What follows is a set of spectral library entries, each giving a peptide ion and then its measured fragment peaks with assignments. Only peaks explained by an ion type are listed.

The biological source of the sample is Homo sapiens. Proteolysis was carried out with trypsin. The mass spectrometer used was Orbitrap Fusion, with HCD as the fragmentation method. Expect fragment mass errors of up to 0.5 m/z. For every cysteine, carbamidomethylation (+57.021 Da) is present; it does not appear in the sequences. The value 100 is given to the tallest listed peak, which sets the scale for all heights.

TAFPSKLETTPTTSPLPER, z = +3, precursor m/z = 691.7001
145.1 | 28 a2; 173.0 | 47 b2; 175.1 | 12 y1; 304.2 | 12 y2; 320.1 | 21 b3; 401.2 | 29 y3; 499.5 | 56 y9^2; 611.4 | 100 y5
612.4 | 42 y5 M+1; 698.4 | 36 y6; 699.4 | 20 y6 M+1; 745.6 | 12 b7; 799.5 | 35 y7; 800.5 | 24 y7 M+1; 900.5 | 29 y8; 901.4 | 17 y8 M+1
951.1 | 13 y17^2; 979.5 | 12 y9-H2O; 980.5 | 15 y9-NH3; 997.5 | 61 y9; 1076.6 | 12 b10; 1328.7 | 12 y12
Reliability: 0.99

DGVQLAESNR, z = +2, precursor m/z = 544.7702
175.2 | 10 y1; 272.1 | 15 b3; 289.1 | 22 y2; 400.3 | 42 b4; 505.3 | 44 y4; 506.3 | 18 y4 M+1; 513.3 | 15 b5; 576.3 | 100 y5
577.3 | 23 y5 M+1; 689.4 | 54 y6; 690.3 | 20 y6 M+1; 817.4 | 31 y7; 818.5 | 11 y7 M+1
Reliability: 0.99

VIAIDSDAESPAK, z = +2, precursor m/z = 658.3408
129.0 | 23 y1-H2O; 147.1 | 12 y1; 185.1 | 94 a2; 200.2 | 13 y2-H2O; 213.1 | 43 b2; 284.2 | 43 b3; 315.2 | 19 y3; 402.2 | 22 y4
599.4 | 28 b6; 602.4 | 26 y6; 649.6 | 25 precursor-H2O^2; 804.3 | 36 y8; 805.3 | 15 y8 M+1; 914.6 | 34 b9; 919.4 | 84 y9; 920.5 | 22 y9 M+1
1032.5 | 33 y10; 1103.5 | 100 y11; 1104.5 | 46 y11 M+1
Reliability: 0.99

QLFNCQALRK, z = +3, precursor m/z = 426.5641
120.2 | 69 F immonium; 129.1 | 39 y1-H2O; 147.1 | 15 y1; 214.1 | 19 a2; 224.1 | 25 b2-H2O; 303.1 | 17 y2; 346.4 | 17 y8^3; 388.3 | 68 y6^2
416.3 | 53 y3; 417.3 | 15 y3 M+1; 420.7 | 64 precursor-H2O^3; 445.2 | 47 y7^2; 470.4 | 17 y4-NH3; 485.3 | 41 b4-H2O; 487.4 | 100 y4; 519.0 | 89 y8^2
615.4 | 51 y5; 616.4 | 18 y5 M+1; 775.5 | 38 y6; 776.5 | 16 y6 M+1; 889.5 | 15 y7
Reliability: 0.99

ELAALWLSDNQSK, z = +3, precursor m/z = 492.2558
129.1 | 6 y1-H2O; 130.1 | 28 y1-NH3; 147.1 | 5 y1; 159.1 | 37 W immonium; 215.1 | 12 a2; 225.2 | 6 b2-H2O; 234.2 | 8 y2; 243.1 | 12 b2
296.1 | 18 b3-H2O or y5^2; 314.1 | 8 b3; 367.2 | 27 b4-H2O; 368.2 | 6 b4-H2O M+1; 385.3 | 14 b4; 387.3 | 7 y7-H2O^2; 470.3 | 7 a5; 476.3 | 21 y4
480.4 | 16 b5-H2O or y8-H2O^2; 498.3 | 12 b5; 500.4 | 8 b9^2; 591.3 | 21 y5; 592.3 | 6 y5 M+1; 661.3 | 8 y6-NH3; 666.4 | 8 b6-H2O; 678.4 | 100 y6
679.3 | 30 y6 M+1; 684.4 | 11 b6; 685.5 | 5 b6 M+1; 773.4 | 6 y7-H2O; 774.4 | 7 y7-NH3; 791.5 | 36 y7; 792.4 | 11 y7 M+1; 977.5 | 5 y8
Reliability: 0.99

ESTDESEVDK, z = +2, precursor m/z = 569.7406
129.1 | 9 y1-H2O; 147.1 | 19 y1; 189.1 | 23 a2; 199.1 | 28 b2-H2O; 217.1 | 32 b2; 245.1 | 17 y2-NH3; 262.1 | 50 y2; 300.1 | 14 b3-H2O
361.2 | 35 y3; 415.2 | 29 b4-H2O; 461.8 | 15 y8^2; 490.3 | 31 y4; 544.2 | 15 b5-H2O; 560.3 | 10 y5-NH3; 577.3 | 100 y5; 578.3 | 27 y5 M+1
688.3 | 22 y6-H2O; 706.3 | 67 y6; 707.3 | 15 y6 M+1; 803.3 | 10 y7-H2O; 821.4 | 63 y7; 822.4 | 28 y7 M+1; 922.4 | 48 y8; 923.4 | 20 y8 M+1
1009.4 | 11 y9
Reliability: 0.99